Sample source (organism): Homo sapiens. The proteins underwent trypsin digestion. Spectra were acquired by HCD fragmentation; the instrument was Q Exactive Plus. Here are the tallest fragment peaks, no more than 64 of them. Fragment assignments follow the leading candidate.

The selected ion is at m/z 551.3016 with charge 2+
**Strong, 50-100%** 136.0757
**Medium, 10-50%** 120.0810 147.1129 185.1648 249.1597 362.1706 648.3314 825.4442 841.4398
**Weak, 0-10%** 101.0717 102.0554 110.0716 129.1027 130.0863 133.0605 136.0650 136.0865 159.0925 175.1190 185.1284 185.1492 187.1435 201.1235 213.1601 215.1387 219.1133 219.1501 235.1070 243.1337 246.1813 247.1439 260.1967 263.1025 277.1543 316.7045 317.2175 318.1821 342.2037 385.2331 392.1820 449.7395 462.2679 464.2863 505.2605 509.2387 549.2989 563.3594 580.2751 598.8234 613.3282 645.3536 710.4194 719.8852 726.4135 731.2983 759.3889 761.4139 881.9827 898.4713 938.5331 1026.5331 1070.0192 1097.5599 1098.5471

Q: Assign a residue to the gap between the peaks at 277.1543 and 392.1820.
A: For a gap of 115.0277, the match is aspartate (D), with residue mass 115.0269.

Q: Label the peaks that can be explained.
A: 120.0810 (F immonium), 129.1027 (y1-H2O), 130.0863 (y1-NH3), 136.0757 (Y immonium), 147.1129 (y1), 219.1133 (internal-FA), 219.1501 (internal-FV-CO), 235.1070 (internal-DF-CO), 246.1813 (y2), 247.1439 (internal-FV), 249.1597 (a2), 263.1025 (internal-DF), 277.1543 (b2), 317.2175 (y3), 318.1821 (internal-VFA), 362.1706 (internal-DFV), 392.1820 (b3), 464.2863 (y4), 509.2387 (internal-DFVF), 563.3594 (y5), 710.4194 (y6), 825.4442 (y7), 938.5331 (y8)

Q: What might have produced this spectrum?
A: YLDFVFAVK (prob. 99%)